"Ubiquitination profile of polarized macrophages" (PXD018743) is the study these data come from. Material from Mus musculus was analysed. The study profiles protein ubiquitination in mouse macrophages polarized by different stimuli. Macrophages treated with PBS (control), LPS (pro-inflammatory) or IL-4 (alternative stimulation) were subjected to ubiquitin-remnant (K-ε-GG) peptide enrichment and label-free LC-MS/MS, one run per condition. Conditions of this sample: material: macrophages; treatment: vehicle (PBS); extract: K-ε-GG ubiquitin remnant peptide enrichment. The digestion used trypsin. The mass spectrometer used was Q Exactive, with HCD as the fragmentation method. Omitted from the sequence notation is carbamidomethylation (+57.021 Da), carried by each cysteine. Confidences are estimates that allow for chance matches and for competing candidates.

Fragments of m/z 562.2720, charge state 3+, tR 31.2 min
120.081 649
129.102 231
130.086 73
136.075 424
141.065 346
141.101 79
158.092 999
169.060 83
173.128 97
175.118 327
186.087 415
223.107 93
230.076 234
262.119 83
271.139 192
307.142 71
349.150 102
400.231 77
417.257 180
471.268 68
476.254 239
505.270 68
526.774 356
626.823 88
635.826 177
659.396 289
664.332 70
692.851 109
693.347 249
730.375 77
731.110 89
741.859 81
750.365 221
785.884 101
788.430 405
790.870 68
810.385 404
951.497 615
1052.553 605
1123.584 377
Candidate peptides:
- NADGGFATYEK[GG]K[GG]R - fair
Fragment matches: 175.118: y1, 417.257: y2, 659.396: y3, 788.430: y4, 951.497: y5, 476.254: y5^2+, 1052.553: y6, 526.774: y6^2+, 1123.584: y7, 635.826: y8^2+, 664.332: y9^2+, 692.851: y10^2+, 750.365: y11^2+, 785.884: y12^2+, 186.087: b2, 400.231: y2-NH3, 626.823: y8-H2O^2+, 741.859: y11-NH3^2+, 169.060: b2-NH3, 158.092: a2, 230.076: int(DGG), 262.119: int(GGF), 120.081: immonium F, 136.075: immonium Y